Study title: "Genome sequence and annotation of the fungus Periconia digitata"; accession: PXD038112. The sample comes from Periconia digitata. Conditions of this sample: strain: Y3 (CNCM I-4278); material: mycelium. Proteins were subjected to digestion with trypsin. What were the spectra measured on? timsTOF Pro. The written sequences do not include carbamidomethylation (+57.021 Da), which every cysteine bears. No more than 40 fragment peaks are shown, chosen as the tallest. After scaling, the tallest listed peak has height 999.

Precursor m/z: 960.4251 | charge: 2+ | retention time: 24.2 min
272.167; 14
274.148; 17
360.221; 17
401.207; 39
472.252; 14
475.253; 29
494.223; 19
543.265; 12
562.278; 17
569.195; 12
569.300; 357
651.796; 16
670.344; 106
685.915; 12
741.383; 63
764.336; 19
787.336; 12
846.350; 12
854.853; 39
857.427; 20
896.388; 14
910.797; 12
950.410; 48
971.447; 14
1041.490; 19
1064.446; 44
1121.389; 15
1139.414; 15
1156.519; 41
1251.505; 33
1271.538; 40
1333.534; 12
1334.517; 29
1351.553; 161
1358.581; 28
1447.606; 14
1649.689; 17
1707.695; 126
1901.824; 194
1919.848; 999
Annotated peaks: 272.17 = y2; 360.22 = b3; 401.21 = y3; 472.25 = y4; 475.25 = b4; 562.28 = b5; 569.30 = y5; 670.34 = y6; 741.38 = y7; 764.34 = b7; 950.41 = b9; 1041.49 = y10; 1064.45 = b10; 1156.52 = y11; 1271.54 = y12; 1333.53 = b13-H2O; 1334.52 = b13-NH3; 1351.55 = b13; 1358.58 = y13; 1707.70 = y16; 1919.85 = p
Assignment: IVFDSSDDANDATPAEPR (confidence 0.99)
PTMs: none
Formula: C80H122N22O33
Mass error: -9.8 ppm
Share of listed intensity explained: 82%
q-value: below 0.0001
Protein: Condensin complex subunit 2 (PDIGIT_LOCUS15012, A0A9W4XZ99)
Residues: 310-327
Order not fixed by the main ion series: I1-V2, P17-R18